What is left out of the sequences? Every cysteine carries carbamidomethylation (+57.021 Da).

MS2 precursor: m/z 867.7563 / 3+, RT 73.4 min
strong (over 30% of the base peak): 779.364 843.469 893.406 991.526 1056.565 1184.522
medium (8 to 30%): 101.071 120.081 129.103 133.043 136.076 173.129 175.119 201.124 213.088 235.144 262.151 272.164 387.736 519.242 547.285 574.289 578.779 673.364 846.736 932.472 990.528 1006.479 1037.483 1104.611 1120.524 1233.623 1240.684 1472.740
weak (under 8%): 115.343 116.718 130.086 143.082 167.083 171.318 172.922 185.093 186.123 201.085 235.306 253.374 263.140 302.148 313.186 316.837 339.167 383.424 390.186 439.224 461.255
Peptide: FPDAINHQNFPSINLNPNETYR
Estimated probability: 90%
PTMs: none; Calculated mass: 2600.2408 Da; Precursor mass error: +2.4 ppm; Intensity explained: 35%; Bonds covered: 8 of 21; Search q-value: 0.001; Measured neutral mass: 2600.247 Da
Ions assigned: 101.071 Imm-Q; 120.081 Imm-F; 136.076 Imm-Y; 175.119 y1; 390.186 y6(2+); 439.224 y3; 519.242 b9(2+); 779.364 y6; 893.406 y7; 1006.479 y8; 1037.483 b9; 1120.524 y9; 1233.623 y10

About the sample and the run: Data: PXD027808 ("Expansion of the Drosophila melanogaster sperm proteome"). Source organism: Drosophila melanogaster. Conditions of this sample: strain: w1118; material: sperm from seminal vesicles; time: 7 days old; medium: cornmeal medium. For digestion, trypsin was used. The instrument was Q Exactive.